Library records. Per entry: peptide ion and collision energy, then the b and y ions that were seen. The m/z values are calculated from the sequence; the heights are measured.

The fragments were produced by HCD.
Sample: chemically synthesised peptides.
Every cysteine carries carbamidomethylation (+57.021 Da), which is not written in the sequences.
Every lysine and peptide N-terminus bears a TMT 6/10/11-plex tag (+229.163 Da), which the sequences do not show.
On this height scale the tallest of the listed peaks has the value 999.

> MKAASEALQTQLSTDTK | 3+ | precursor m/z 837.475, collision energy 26
376.276 129 y1
477.323 387 y2
538.812 161 b6++
561.814 32 y8++
574.331 354 b7++
592.350 226 y3
630.873 580 b8++
693.398 354 y4
694.902 967 b9++
745.426 548 b10++
780.430 999 y5
782.425 32 y12++
809.455 935 b11++
865.997 774 b12++
893.514 483 y6
909.513 290 b13++
1017.551 97 b15++
1021.573 193 y7
1122.620 226 y8
1147.655 64 b7
1250.679 97 y9
1260.739 97 b8
1388.797 64 b9

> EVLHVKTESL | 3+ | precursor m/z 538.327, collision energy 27
110.071 400 immonium H
219.134 133 y2
354.716 999 b4++
404.250 266 b5++
449.224 67 y4
458.281 133 b2
521.808 133 y7++
571.365 599 b3
582.879 400 b6++
708.424 133 b4
806.482 400 y5
807.493 266 b5
905.551 266 y6

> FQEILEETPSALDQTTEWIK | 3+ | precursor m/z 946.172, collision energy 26
376.276 999 y1
489.360 500 y2
675.439 428 y3
747.424 143 b4
804.482 214 y4
809.438 214 y12++
860.508 214 b5
905.529 214 y5
989.551 143 b6
1006.577 143 y6
1118.593 214 b7
1219.641 428 b8
1249.663 71 y8

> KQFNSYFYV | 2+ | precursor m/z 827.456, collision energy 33
281.150 130 y2
428.218 10 y3
488.803 150 b4++
532.319 490 b5++
587.428 50 b1
613.850 999 b6++
687.385 899 b7++
715.487 20 b2
768.916 250 b8++
862.555 20 b3
976.598 40 b4
1063.630 50 b5
1226.693 70 b6
1373.762 40 b7

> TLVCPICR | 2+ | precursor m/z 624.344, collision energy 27
175.119 999 y1
331.218 729 b1
335.150 130 y2
444.302 589 b2
543.370 729 b3
545.286 360 y4
703.401 909 b4
705.317 470 y5
804.385 360 y6
913.538 440 b6
917.470 410 y7
1073.568 220 b7

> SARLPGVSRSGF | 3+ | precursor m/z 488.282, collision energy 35
166.086 370 y1
223.108 160 y2
272.674 999 b3++
310.140 40 y3
317.202 80 b1
329.216 120 b4++
377.742 10 b5++
388.239 160 b2
403.711 420 y8++
406.253 100 b6++
455.787 170 b7++
460.253 30 y9++
466.241 30 y4
499.303 200 b8++
538.304 10 y10++
544.340 20 b3
553.273 180 y5
573.823 40 y11++
652.341 100 y6
709.363 310 y7
806.416 500 y8
919.500 60 y9

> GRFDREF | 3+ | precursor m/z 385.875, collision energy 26
166.086 418 y1
222.150 476 b2++
287.192 81 b1
353.198 999 b4++
431.248 197 b5++
443.293 93 b2
451.230 488 y3
495.770 174 b6++
566.257 662 y4
713.325 453 y5

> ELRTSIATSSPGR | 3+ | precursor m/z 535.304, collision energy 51
165.100 29 y3++
175.119 999 y1
232.140 103 y2
314.703 147 b3++
329.193 529 y3
359.213 852 b1
365.226 29 b4++
408.742 206 b5++
416.225 220 y4
465.285 176 b6++
472.297 397 b2
500.803 206 b7++
503.257 397 y5
551.327 103 b8++
566.807 29 y11++
594.843 103 b9++
604.305 411 y6
623.349 132 y12++
675.342 514 y7
788.426 103 y8
816.478 59 b5
875.458 118 y9
976.506 88 y10

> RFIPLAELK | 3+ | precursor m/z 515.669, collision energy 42
193.639 679 b1++
245.184 30 y2++
267.173 420 b2++
323.716 310 b3++
372.242 999 b4++
376.276 989 y1
386.271 200 b1
428.784 400 b5++
464.303 210 b6++
489.360 500 y2
528.824 180 b7++
533.340 100 b2
585.366 20 b8++
618.402 290 y3
646.424 100 b3
689.440 330 y4
743.477 30 b4
802.524 70 y5
856.561 50 b5
899.576 100 y6
927.598 40 b6
1056.640 60 b7

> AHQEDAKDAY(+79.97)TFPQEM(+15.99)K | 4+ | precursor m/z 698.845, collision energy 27
262.159 10 y2++
326.681 30 y3++
376.276 70 y1
439.236 999 y5++
512.770 60 y6++
523.311 90 y2
556.599 50 b10+++
590.282 130 b11+++
619.848 10 b7++
639.305 110 b12+++
652.354 140 y3
677.362 80 b8++
712.880 30 b9++
714.342 50 b14+++
757.356 80 b15+++
780.412 40 y4
834.395 40 b10++
877.465 110 y5
884.919 90 b11++
958.453 739 b12++
1071.009 40 b14++

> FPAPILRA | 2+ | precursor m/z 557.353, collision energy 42
246.156 70 y2
285.192 20 y5++
359.240 60 y3
377.239 759 b1
472.324 30 y4
474.291 70 b2
512.829 40 b7++
545.328 999 b3
569.377 220 y5
640.414 70 y6
642.381 50 b4
737.467 959 y7
755.465 290 b5
868.549 90 b6